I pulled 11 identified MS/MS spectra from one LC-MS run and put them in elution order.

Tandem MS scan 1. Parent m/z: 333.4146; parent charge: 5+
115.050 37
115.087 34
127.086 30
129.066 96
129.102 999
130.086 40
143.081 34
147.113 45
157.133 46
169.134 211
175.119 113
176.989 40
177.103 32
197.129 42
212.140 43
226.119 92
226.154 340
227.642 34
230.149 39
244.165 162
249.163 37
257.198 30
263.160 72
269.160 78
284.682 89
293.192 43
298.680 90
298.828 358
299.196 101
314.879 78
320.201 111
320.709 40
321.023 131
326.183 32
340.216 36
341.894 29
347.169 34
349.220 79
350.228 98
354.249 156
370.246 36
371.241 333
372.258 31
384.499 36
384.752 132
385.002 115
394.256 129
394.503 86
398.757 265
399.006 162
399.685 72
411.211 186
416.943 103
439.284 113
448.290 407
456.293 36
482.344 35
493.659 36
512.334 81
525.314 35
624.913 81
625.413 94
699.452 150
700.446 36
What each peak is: 129.066 -> b2 | 129.102 -> y1-H2O | 130.086 -> y1-NH3 | 147.113 -> y1 | 226.154 -> y2-H2O | 244.165 -> y2 | 299.196 -> y9^3 | 341.894 -> y10^3 | 350.228 -> y7^2 | 354.249 -> y3-H2O | 372.258 -> y3 | 416.943 -> y12^3 | 448.290 -> y9^2 | 482.344 -> y4-H2O | 512.334 -> y10^2 | 624.913 -> y12^2 | 625.413 -> y12^2 M+1 | 699.452 -> y7
Sequence: AGGTKPKKPVGAAKKPK
Confidence in the match: high, 99%
Could also be: nothing close
Mods: none
Error: +3.7 ppm
Matched intensity: 43%
Backbone bonds with an ion: 8 of 16
Precursor neutral mass: 1662.037 Da
Order not fixed by the main ion series: A1-G2, G3-K5, P6-K7, P9-V10, G11-K14

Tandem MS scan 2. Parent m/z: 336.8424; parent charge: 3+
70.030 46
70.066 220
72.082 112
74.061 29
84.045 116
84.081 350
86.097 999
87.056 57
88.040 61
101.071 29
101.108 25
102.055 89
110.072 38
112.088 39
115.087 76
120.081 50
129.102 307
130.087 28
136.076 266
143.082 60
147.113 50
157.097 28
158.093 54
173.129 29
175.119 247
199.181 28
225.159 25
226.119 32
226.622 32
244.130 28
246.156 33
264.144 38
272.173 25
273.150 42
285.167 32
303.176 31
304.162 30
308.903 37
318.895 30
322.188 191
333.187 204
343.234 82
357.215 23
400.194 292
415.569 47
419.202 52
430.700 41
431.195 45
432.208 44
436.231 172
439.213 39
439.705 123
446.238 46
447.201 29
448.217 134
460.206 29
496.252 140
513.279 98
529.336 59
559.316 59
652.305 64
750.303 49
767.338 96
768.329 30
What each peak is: 84.045 -> imm E-H2O | 84.081 -> imm K-NH3 | 86.097 -> imm L/I | 87.056 -> imm N | 88.040 -> imm D | 101.108 -> imm K | 102.055 -> imm E | 112.088 -> imm R-NH3 | 120.081 -> imm F | 158.093 -> y1-NH3 | 175.119 -> y1 | 225.159 -> b2-NH3 | 322.188 -> y2 | 357.215 -> b3 | 419.202 -> y3-NH3 | 436.231 -> y3 | 439.213 -> y7-H2O^2 | 439.705 -> y7-NH3^2 | 448.217 -> y7^2 | 460.206 -> internal-KDSE | 652.305 -> y5 | 750.303 -> y6-NH3 | 767.338 -> y6
Sequence: IKDSENFR
Confidence in the match: high, 99%
Could also be: nothing close
Mods: none
Error: +1.7 ppm
Matched intensity: 51%
Backbone bonds with an ion: 6 of 7
Precursor neutral mass: 1007.505 Da
Order not fixed by the main ion series: S4-E5

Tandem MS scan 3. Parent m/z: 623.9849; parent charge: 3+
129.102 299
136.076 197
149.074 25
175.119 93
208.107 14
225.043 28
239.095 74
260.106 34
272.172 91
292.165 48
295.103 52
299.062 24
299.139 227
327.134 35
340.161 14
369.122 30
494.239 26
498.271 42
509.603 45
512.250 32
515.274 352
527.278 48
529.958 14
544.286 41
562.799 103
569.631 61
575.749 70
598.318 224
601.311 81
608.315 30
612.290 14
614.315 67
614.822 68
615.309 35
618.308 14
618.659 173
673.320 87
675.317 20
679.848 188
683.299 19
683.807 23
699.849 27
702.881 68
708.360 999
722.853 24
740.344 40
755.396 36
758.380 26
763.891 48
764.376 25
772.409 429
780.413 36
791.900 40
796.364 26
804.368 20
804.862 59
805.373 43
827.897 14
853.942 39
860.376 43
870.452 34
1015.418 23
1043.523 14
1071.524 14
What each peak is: 136.076 -> imm Y | 175.119 -> y1 | 292.165 -> internal-YK | 299.139 -> a2 | 327.134 -> b2 | 494.239 -> b4-H2O | 512.250 -> b4 | 515.274 -> y15^3 | 527.278 -> y10^2 | 544.286 -> y5 | 562.799 -> y11^2 | 569.631 -> y16^3 | 598.318 -> y12^2 | 618.308 -> precursor-NH3^3 | 675.317 -> b5 | 679.848 -> y13^2 | 699.849 -> y14-NH3^2 | 708.360 -> y14^2 | 763.891 -> y15-NH3^2 | 772.409 -> y15^2 | 780.413 -> y7-NH3 | 853.942 -> y16^2
Sequence: YYKGYAAGAQPRPSANR
Confidence in the match: high, 99%
Could also be: nothing close
Mods: none
Error: +2.5 ppm
Matched intensity: 62%
Backbone bonds with an ion: 9 of 16
Precursor neutral mass: 1868.933 Da
Order not fixed by the main ion series: G8-R12, P13-N16

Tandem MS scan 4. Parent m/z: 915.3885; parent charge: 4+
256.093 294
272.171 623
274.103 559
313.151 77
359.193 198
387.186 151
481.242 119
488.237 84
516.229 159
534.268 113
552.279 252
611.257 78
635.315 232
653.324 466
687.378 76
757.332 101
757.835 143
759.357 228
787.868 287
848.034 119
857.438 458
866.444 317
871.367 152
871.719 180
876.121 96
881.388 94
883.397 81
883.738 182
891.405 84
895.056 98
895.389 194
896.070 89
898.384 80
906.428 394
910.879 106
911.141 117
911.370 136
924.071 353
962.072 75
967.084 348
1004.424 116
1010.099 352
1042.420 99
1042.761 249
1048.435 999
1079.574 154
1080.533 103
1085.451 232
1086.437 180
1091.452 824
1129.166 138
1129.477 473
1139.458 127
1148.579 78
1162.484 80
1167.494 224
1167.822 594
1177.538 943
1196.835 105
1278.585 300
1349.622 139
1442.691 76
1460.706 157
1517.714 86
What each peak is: 256.093 -> b3-H2O | 274.103 -> b3 | 313.151 -> internal-PSQ | 359.193 -> a4 | 387.186 -> b4 | 488.237 -> a5 | 516.229 -> b5 | 687.378 -> y6 | 757.332 -> y13^2 | 757.835 -> y13^2 M+1 | 871.367 -> y23^3 | 895.056 -> y24^3 | 895.389 -> y24^3 M+1 | 910.879 -> precursor-H2O^4 | 911.141 -> precursor-NH3^4 | 924.071 -> y25^3 | 967.084 -> y26^3 | 1010.099 -> y27^3 | 1048.435 -> y28^3 | 1091.452 -> y29^3 | 1129.166 -> y30^3 | 1167.494 -> y31^3 | 1167.822 -> y31^3 M+1
Sequence: ASDLEDEESAARGPSQEEEDNHSDEEDRASEPK
Confidence in the match: fairly high, 90%
Could also be: nothing close
Mods: none
Error: +5.2 ppm
Matched intensity: 43%
Backbone bonds with an ion: 11 of 32
Precursor neutral mass: 3657.525 Da
Order not fixed by the main ion series: A1-S2, A11-D20, N21-D27, R28-K33

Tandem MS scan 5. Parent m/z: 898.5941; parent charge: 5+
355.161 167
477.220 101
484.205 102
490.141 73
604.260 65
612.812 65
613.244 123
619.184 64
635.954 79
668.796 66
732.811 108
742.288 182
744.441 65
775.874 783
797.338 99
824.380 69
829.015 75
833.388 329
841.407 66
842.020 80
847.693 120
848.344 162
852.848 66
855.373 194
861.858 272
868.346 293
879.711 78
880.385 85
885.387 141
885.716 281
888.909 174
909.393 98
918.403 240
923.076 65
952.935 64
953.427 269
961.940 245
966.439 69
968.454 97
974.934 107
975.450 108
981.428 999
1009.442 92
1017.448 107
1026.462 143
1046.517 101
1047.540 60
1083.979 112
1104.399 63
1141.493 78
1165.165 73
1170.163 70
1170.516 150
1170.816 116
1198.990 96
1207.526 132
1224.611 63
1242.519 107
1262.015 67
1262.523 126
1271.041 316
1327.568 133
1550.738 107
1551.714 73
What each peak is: 355.161 -> internal-PEQ | 484.205 -> internal-PEQE | 604.260 -> b12^2 | 612.812 -> y10^2 | 613.244 -> internal-PEQEE | 732.811 -> b14^2 | 742.288 -> internal-PEQEEE | 775.874 -> y13^2 | 797.338 -> b15^2 | 824.380 -> y14-H2O^2 | 833.388 -> y14^2 | 847.693 -> y22^3 | 852.848 -> b16-H2O^2 | 861.858 -> b16^2 | 868.346 -> b9 | 885.387 -> y23^3 | 885.716 -> y23^3 M+1 | 888.909 -> y15-H2O^2 | 909.393 -> b17-H2O^2 | 918.403 -> b17^2 | 923.076 -> y24^3 | 952.935 -> y16-H2O^2 | 953.427 -> y16-NH3^2 | 961.940 -> y16^2 | 966.439 -> b18-NH3^2 | 974.934 -> b18^2 | 981.428 -> b10 | 1017.448 -> y17-H2O^2 | 1026.462 -> y17^2 | 1083.979 -> y18^2 | 1141.493 -> y19^2 | 1170.163 -> y30^3 | 1198.990 -> y20^2 | 1207.526 -> b12 | 1224.611 -> y10 | 1242.519 -> y21^2 | 1262.015 -> y22-H2O^2 | 1262.523 -> y22-NH3^2 | 1271.041 -> y22^2 | 1327.568 -> y23^2 | 1550.738 -> y13
Sequence: GSAPHSESDLPEQEEEILGSDDDEQEDPNDYC[Carbamidomethyl]KGGYHLVK
Confidence in the match: fairly high, 90%
Could also be: nothing close
Mods: carbamidomethylation on C32
Error: +5.5 ppm
Matched intensity: 77%
Backbone bonds with an ion: 17 of 39
Precursor neutral mass: 4487.934 Da
Order not fixed by the main ion series: G1-D9, P11-E12, Q13-E14, Q25-E26, P28-D30, Y31-K40

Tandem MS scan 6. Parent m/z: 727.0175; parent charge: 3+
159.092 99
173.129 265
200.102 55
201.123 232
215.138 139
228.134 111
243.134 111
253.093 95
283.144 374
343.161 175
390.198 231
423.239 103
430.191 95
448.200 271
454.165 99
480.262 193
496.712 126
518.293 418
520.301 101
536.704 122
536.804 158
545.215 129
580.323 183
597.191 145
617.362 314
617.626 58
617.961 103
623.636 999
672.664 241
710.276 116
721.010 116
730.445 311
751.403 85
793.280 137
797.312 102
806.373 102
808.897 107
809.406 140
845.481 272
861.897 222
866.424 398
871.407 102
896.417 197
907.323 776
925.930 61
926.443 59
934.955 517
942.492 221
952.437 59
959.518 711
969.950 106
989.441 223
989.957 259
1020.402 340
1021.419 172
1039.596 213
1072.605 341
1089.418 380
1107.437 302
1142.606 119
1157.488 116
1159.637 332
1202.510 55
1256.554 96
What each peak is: 173.129 -> internal-LS-CO | 201.123 -> internal-LS | 228.134 -> internal-NL | 253.093 -> internal-HD | 283.144 -> a2 | 343.161 -> internal-DNL | 390.198 -> y3 | 423.239 -> y7^2 | 430.191 -> b3-H2O | 448.200 -> b3 | 454.165 -> b7^2 | 480.262 -> y8^2 | 518.293 -> y4 | 536.804 -> y9^2 | 545.215 -> b4-H2O | 580.323 -> y10^2 | 617.362 -> y5 | 623.636 -> y16^3 | 672.664 -> y17^3 | 721.010 -> precursor-H2O^3 | 730.445 -> y6 | 751.403 -> y13^2 | 793.280 -> b6 | 808.897 -> y14^2 | 845.481 -> y7 | 866.424 -> y15^2 | 907.323 -> b7 | 926.443 -> y16-NH3^2 | 934.955 -> y16^2 | 942.492 -> y8-NH3 | 952.437 -> b16^2 | 959.518 -> y8 | 1020.402 -> b8 | 1072.605 -> y9 | 1089.418 -> b9-H2O | 1107.437 -> b9 | 1142.606 -> y10-NH3 | 1159.637 -> y10 | 1202.510 -> b10-H2O
Sequence: YFHDDDNLSLNDLVKNEK
Confidence in the match: high, 99%
Could also be: nothing close
Mods: none
Error: +3.6 ppm
Matched intensity: 76%
Backbone bonds with an ion: 16 of 17
Precursor neutral mass: 2178.031 Da
Order not fixed by the main ion series: E17-K18

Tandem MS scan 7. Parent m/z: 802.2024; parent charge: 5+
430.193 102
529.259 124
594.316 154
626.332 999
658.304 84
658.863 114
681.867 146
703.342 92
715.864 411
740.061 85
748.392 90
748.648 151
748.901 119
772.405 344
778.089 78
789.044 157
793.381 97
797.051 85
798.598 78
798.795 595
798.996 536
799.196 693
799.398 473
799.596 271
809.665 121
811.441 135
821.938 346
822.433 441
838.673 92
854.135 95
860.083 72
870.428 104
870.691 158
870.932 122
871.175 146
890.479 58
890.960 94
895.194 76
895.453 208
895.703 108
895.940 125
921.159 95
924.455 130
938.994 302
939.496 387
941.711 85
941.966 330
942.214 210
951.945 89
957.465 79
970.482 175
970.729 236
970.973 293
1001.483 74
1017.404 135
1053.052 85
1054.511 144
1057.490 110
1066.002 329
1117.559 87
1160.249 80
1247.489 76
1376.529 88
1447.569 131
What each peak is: 430.193 -> b4 | 529.259 -> b5 | 626.332 -> y16^3 | 658.304 -> b6 | 715.864 -> y12^2 | 740.061 -> y19^3 | 772.405 -> y13^2 | 789.044 -> b21^3 | 798.598 -> precursor-H2O^5 | 798.795 -> precursor-NH3^5 | 798.996 -> precursor-NH3^5 M+1 | 799.196 -> precursor-NH3^5 M+2 | 799.398 -> precursor-NH3^5 M+3 | 811.441 -> y21^3 | 821.938 -> y14^2 | 822.433 -> y14^2 M+1 | 854.135 -> y22^3 | 890.479 -> y15^2 | 938.994 -> y16^2 | 939.496 -> y16^2 M+1 | 951.945 -> b17^2 | 1001.483 -> b18^2 | 1017.404 -> b9 | 1053.052 -> y18^2 | 1057.490 -> b19-NH3^2 | 1066.002 -> b19^2 | 1160.249 -> y30^3 | 1247.489 -> b11 | 1376.529 -> b12 | 1447.569 -> b13
Sequence: KDADVEDEDTEEAKTLIVEPHVIPNRGPYPYNQPK
Confidence in the match: fairly high, 90%
Could also be: nothing close
Mods: none
Error: +4.0 ppm
Matched intensity: 62%
Backbone bonds with an ion: 16 of 34
Precursor neutral mass: 4005.976 Da
Order not fixed by the main ion series: K1-D4, D7-D9, T10-E11, T15-L16, P24-K35

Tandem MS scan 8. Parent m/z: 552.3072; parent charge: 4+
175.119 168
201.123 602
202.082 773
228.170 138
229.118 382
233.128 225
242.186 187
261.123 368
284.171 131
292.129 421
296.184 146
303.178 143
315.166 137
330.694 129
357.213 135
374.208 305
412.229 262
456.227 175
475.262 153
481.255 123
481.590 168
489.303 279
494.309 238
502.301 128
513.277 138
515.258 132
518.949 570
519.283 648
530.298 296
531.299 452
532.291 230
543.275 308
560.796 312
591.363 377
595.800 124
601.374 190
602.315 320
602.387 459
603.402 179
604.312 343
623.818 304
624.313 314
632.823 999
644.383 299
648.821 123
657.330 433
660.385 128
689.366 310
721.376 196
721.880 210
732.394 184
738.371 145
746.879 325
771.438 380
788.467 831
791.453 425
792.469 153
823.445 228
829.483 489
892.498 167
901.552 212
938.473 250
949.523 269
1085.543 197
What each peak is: 175.119 -> y1 | 202.082 -> internal-GSG | 228.170 -> b2 | 315.166 -> internal-LGSG | 374.208 -> internal-PYI | 475.262 -> y8^2 | 502.301 -> internal-KPYI | 531.299 -> y4 | 532.291 -> y9^2 | 560.796 -> y10^2 | 595.800 -> y11-NH3^2 | 601.374 -> b5 | 602.315 -> internal-PYIID | 604.312 -> y11^2 | 623.818 -> y12-H2O^2 | 624.313 -> y12-NH3^2 | 632.823 -> y12^2 | 644.383 -> y5 | 689.366 -> y13^2 | 738.371 -> y14-NH3^2 | 746.879 -> y14^2 | 791.453 -> y6 | 829.483 -> b7 | 892.498 -> y7 | 949.523 -> y8
Sequence: VKPYIIDLGSGNGTFLNNKR
Confidence in the match: high, 99%
Could also be: nothing close
Mods: none
Error: +4.1 ppm
Matched intensity: 42%
Backbone bonds with an ion: 14 of 19
Precursor neutral mass: 2205.200 Da
Order not fixed by the main ion series: V1-K2, P3-I5, N17-K19

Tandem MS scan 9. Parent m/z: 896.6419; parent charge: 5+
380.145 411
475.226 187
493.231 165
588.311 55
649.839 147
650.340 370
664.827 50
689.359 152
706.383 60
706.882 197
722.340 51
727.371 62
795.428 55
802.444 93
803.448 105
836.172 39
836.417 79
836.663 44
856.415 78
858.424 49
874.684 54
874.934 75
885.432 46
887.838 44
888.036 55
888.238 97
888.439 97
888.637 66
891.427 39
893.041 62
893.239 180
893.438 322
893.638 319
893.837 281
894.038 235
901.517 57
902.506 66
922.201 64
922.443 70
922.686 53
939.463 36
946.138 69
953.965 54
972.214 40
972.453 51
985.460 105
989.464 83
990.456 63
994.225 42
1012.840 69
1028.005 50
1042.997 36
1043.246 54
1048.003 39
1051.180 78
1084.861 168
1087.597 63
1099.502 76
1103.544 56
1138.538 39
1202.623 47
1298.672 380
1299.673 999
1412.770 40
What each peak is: 493.231 -> b9^2 | 664.827 -> b12^2 | 706.383 -> y6-H2O | 722.340 -> b13^2 | 727.371 -> b7 | 795.428 -> y7 | 856.415 -> b8 | 858.424 -> b23^3 | 893.041 -> precursor-H2O^5 | 893.239 -> precursor-NH3^5 | 893.438 -> precursor-NH3^5 M+1 | 893.638 -> precursor-NH3^5 M+2 | 893.837 -> precursor-NH3^5 M+3 | 946.138 -> y25^3 | 953.965 -> y17^2 | 985.460 -> b9 | 1012.840 -> y27^3 | 1051.180 -> y28^3 | 1084.861 -> y29^3 | 1099.502 -> b10 | 1138.538 -> y10
Sequence: SREPTGVEENKTDSLFVLPSRDDATPVRDEPMDAESITFK
Confidence in the match: fairly high, 90%
Could also be: nothing close
Mods: none
Error: +4.1 ppm
Matched intensity: 32%
Backbone bonds with an ion: 11 of 39
Precursor neutral mass: 4478.173 Da
Order not fixed by the main ion series: S1-V7, S14-L15, F16-D23, A24-E30, P31-D33, A34-K40

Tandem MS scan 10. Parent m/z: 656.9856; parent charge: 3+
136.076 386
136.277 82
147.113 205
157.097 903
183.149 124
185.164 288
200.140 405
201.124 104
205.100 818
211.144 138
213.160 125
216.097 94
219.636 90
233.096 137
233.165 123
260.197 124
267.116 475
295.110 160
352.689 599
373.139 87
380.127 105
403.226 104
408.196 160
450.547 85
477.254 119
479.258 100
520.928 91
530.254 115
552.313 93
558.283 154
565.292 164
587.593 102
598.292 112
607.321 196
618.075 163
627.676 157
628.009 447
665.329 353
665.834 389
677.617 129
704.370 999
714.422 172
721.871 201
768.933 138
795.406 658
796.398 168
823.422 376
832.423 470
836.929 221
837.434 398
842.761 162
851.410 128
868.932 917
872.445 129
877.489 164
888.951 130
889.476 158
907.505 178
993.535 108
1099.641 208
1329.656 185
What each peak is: 136.076 -> imm Y | 147.113 -> y1 | 205.100 -> a2 | 233.096 -> b2 | 260.197 -> y2 | 380.127 -> b3 | 408.196 -> internal-M[Oxidation]FL | 565.292 -> y9^2 | 665.329 -> y11^2 | 665.834 -> y11^2 M+1 | 714.422 -> y6 | 721.871 -> y12^2 | 795.406 -> y13^2 | 836.929 -> y14-CH4SO^2 | 837.434 -> y14-CH4SO^2 M+1 | 868.932 -> y14^2 | 877.489 -> y7 | 1329.656 -> y11
Sequence: TMM[Oxidation]FLAEHDYGLFHLK
Confidence in the match: high, 99%
Could also be: nothing close
Mods: oxidation on M3
Error: +3.9 ppm
Matched intensity: 38%
Backbone bonds with an ion: 9 of 15
Precursor neutral mass: 1967.935 Da
Order not fixed by the main ion series: T1-M2, A6-E7, H8-D9, G11-H14

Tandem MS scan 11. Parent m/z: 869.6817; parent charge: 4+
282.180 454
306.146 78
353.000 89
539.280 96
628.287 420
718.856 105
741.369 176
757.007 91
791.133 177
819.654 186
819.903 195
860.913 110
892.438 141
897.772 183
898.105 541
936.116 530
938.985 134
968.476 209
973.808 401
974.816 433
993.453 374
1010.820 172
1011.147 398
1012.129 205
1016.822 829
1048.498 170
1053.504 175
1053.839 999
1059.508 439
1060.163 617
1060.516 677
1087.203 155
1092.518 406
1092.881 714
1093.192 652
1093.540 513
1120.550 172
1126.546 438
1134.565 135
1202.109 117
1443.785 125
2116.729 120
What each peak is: 282.180 -> b3-H2O | 539.280 -> b5-H2O | 628.287 -> y5 | 741.369 -> y6 | 819.654 -> y28^4 | 819.903 -> y28^4 M+1 | 897.772 -> y23^3 | 898.105 -> y23^3 M+1 | 936.116 -> y24^3 | 973.808 -> y25^3 | 993.453 -> y8 | 1016.822 -> y26^3 | 1059.508 -> y27^3 | 1092.518 -> y28^3 | 1134.565 -> y19-H2O^2
Sequence: VTVQELDGSFNHTLQIEENSLKHDIPC[Carbamidomethyl]HSK
Confidence in the match: fairly high, 90%
Could also be: nothing close
Mods: carbamidomethylation on C27
Error: +4.0 ppm
Matched intensity: 40%
Backbone bonds with an ion: 9 of 29
Precursor neutral mass: 3474.698 Da
Order not fixed by the main ion series: V1-T2, G8-K22, H23-D24, P26-K30

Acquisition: This one is from Homo sapiens. Recorded for this sample: strain: HEK293T; material: cells. The protein sample was treated with trypsin for digestion. Fragmentation: HCD.